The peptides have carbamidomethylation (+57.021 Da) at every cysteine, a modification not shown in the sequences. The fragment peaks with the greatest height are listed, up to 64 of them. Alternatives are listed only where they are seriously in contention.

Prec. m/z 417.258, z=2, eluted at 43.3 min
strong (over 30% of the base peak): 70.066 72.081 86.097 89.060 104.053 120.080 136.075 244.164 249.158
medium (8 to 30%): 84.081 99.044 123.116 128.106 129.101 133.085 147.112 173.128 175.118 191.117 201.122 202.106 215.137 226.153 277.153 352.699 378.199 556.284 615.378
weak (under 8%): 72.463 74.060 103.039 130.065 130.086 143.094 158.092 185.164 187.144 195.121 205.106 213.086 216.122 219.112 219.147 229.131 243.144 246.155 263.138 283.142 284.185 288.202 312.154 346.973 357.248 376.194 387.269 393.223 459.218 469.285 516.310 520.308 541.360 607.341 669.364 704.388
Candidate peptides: {"VTIYLPK": "98%"}
Elemental formula: C41H68N8O10
Monoisotopic mass: 832.5058 Da
Bonds covered: 5 of 6
Protein: Acetate--CoA ligase (acsA, A0A0K2GF43)
Location: 137-143
Species: Nitrospira moscoviensis
Order taken from the database: V1-T2
What each peak is: 70.066 = P immonium, 72.081 = V immonium, 74.060 = T immonium, 84.081 = K-NH3 immonium, 86.097 = L/I immonium, 129.101 = y1-H2O, 130.086 = y1-NH3, 136.075 = Y immonium, 147.112 = y1, 173.128 = a2, 187.144 = internal-TI-CO, 201.122 = b2, 215.137 = internal-TI, 226.153 = y2-H2O, 244.164 = y2, 249.158 = internal-IY-CO, 277.153 = internal-IY, 357.248 = y3, 378.199 = internal-TIY, 520.308 = y4

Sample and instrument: Organism of origin: Nitrospira moscoviensis. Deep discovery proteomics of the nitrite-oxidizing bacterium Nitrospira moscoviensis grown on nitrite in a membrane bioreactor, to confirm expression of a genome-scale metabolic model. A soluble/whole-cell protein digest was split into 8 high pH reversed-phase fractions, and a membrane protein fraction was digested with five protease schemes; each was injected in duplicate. Experimental condition: run type: fraction series; strain: M-1; genome: NZ_CP011801.1; material: cells; medium: NOB mineral salts medium with nitrite; setting: membrane bioreactor, steady state; extract: soluble protein fraction, high pH reversed-phase fractionated; fraction: high pH fraction 5. Protein digestion was performed with trypsin. MS instrument: Q Exactive.